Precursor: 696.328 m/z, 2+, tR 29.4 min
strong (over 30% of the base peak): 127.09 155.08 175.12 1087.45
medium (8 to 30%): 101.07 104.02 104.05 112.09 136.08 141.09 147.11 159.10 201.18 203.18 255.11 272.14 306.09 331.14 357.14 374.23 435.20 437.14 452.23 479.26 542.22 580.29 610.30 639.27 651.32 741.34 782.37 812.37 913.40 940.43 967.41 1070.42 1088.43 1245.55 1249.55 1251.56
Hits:
1. (itraq8)-C(pam)MMAQYNR	90%
Mods: an iTRAQ 8-plex tag on the N-terminus and propionamide on C1
Monoisotopic mass: 1390.6463 Da
Explained intensity: 41%
Observed mass: 1390.641 Da
Residues the ladder does not order: Y6-N7
Ion assignments: y1 175.12 | y3 452.23 | y4 580.29 | y5 651.32 | y6 782.37 | y7 913.40 | b1 479.26 | b2 610.30 | b3 741.34 | b4 812.37 | b5 940.43 | y2-NH3 272.14 | y3-NH3 435.20 | MAQ internal 331.14 | imm. Q 101.07 | imm. M 104.05 | imm. R-NH3 112.09 | imm. Y 136.08

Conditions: Material from Capra hircus was analysed. Sample details: strain: Anhui white goat; material: ovary; itraq mix: prepubertal and pubertal ovaries. Protease: trypsin. Tandem mass spectra were obtained on Q Exactive HF.